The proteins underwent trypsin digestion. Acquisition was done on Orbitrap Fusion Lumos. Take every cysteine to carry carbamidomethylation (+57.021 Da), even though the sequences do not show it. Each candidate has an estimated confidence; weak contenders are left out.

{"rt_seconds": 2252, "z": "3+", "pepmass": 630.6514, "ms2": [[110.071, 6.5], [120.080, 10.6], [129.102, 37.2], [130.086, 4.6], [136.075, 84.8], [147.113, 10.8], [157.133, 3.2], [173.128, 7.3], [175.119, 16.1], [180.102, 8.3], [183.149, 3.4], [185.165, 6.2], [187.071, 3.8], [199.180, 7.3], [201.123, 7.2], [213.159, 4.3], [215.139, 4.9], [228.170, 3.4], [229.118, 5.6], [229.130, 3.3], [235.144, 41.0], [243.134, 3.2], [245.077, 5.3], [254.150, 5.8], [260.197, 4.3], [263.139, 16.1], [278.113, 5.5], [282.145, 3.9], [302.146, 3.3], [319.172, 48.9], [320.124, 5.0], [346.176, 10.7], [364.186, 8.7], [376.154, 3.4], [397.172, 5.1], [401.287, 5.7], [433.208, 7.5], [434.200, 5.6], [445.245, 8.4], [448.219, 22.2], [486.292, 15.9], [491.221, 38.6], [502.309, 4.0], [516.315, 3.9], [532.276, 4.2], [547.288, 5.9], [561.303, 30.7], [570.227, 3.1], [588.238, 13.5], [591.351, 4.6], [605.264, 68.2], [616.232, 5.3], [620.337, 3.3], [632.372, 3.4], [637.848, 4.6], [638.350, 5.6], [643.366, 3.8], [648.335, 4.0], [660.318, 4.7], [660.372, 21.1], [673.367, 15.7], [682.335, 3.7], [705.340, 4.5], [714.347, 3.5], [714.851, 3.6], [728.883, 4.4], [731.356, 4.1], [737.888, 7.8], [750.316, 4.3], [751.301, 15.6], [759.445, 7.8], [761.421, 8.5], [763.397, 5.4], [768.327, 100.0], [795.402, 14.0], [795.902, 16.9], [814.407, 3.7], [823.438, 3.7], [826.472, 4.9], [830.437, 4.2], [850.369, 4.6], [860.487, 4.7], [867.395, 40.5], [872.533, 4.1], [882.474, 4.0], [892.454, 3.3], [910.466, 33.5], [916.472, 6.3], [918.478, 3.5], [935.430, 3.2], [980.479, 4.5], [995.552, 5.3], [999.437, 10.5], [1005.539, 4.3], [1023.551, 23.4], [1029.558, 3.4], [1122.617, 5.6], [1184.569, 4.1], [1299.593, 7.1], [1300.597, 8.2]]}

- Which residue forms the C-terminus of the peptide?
  Residue: arginine (R).

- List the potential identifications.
  YVTVKN[Deamidated]GFIVYNGDGSR (very high, 99%)

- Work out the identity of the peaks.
  120.080 → immonium F
136.075 → immonium Y
173.128 → VT-28 internal
175.119 → y1
185.165 → IV-28 internal
201.123 → VT internal
213.159 → IV internal
228.170 → VK internal
235.144 → a2
263.139 → b2
278.113 → YN internal
302.146 → y3-17
319.172 → y3
320.124 → N[Deamidated]GF internal
346.176 → b3-18
364.186 → b3
376.154 → y7-17(2+)
433.208 → N[Deamidated]GFI internal
434.200 → y4
445.245 → b4-18
448.219 → KN[Deamidated]GF internal
491.221 → y5
588.238 → y6-17
591.351 → b5
605.264 → y6
705.340 → y13-18(2+)
714.347 → y13(2+)
714.851 → y13(2+)+i
728.883 → b13(2+)
750.316 → y7-18
751.301 → y7-17
763.397 → b7
768.327 → y7
814.407 → y15(2+)
850.369 → y8-17
867.395 → y8
882.474 → a8
892.454 → b8-18
910.466 → b8
980.479 → y9
995.552 → a9
1005.539 → b9-18
1023.551 → b9
1122.617 → b10
1184.569 → y11
1299.593 → y12
1300.597 → y12+i

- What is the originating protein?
  Trypsin (CTI16_05770, A0AAJ3RKW2), residues 736 to 752; it is shared, with other genes numbering 3.

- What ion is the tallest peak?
  m/z 768.327 is y7: the last 7 residues (YNGDGSR), charge 1+.

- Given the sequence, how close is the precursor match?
  Theoretical m/z 630.6513; mass error +0.2 ppm.